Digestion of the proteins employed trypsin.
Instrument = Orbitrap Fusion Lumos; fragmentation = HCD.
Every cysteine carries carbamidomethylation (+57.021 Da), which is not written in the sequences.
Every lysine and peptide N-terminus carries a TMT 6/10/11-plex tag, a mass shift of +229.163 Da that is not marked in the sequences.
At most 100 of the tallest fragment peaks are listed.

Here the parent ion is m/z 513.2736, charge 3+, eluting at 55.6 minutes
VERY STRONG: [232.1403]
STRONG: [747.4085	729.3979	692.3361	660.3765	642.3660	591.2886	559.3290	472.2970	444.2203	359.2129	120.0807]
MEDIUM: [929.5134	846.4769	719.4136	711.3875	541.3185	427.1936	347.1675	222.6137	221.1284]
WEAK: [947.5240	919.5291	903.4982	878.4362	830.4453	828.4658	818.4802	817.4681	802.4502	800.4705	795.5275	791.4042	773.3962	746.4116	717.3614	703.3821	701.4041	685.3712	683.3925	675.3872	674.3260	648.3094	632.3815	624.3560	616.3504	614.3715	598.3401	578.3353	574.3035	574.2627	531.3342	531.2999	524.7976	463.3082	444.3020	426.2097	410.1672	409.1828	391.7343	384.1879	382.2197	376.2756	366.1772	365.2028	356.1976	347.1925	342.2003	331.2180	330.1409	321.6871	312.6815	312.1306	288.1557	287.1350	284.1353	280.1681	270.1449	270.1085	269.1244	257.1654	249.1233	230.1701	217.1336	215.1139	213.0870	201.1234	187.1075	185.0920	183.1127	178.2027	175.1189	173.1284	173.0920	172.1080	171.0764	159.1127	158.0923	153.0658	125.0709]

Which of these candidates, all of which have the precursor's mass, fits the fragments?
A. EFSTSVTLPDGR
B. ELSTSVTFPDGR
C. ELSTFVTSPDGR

Option B, ELSTSVTFPDGR. Matches among the b and y ions: 6 for A, 16 for B and 10 for C.

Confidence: 0.99
Peak identities: imm. F (120.0807) | y1-NH3 (158.0923) | internal-SV-CO (159.1127) | internal-LS-CO (173.1284) | y1 (175.1189) | internal-LS-H2O (183.1127) | internal-PD-CO (185.0920) | internal-SV (187.1075) | internal-LS (201.1234) | internal-PD (213.0870) | y2-NH3 (215.1139) | internal-TF-CO (221.1284) | y4++ (222.6137) | cleaved tag (230.1701) | y2 (232.1403) | internal-TF (249.1233) | internal-PDG (270.1085) | internal-TSV-H2O (270.1449) | internal-TSV (288.1557) | y3-NH3 (330.1409) | a1 (331.2180) | y3 (347.1675) | b1 (359.2129) | y4-H2O (426.2097) | y4-NH3 (427.1936) | y4 (444.2203) | a2 (444.3020) | b2 (472.2970) | a3 (531.3342) | b3-H2O (541.3185) | b3 (559.3290) | y5-NH3 (574.2627) | y5 (591.2886) | a4 (632.3815) | b4-H2O (642.3660) | b4 (660.3765) | y6-H2O (674.3260) | y6 (692.3361) | a5 (719.4136) | b5-H2O (729.3979) | b5 (747.4085) | y7-H2O (773.3962) | y7 (791.4042) | a6 (818.4802) | b6-H2O (828.4658) | b6 (846.4769) | y8 (878.4362) | a7 (919.5291) | b7-H2O (929.5134) | b7 (947.5240)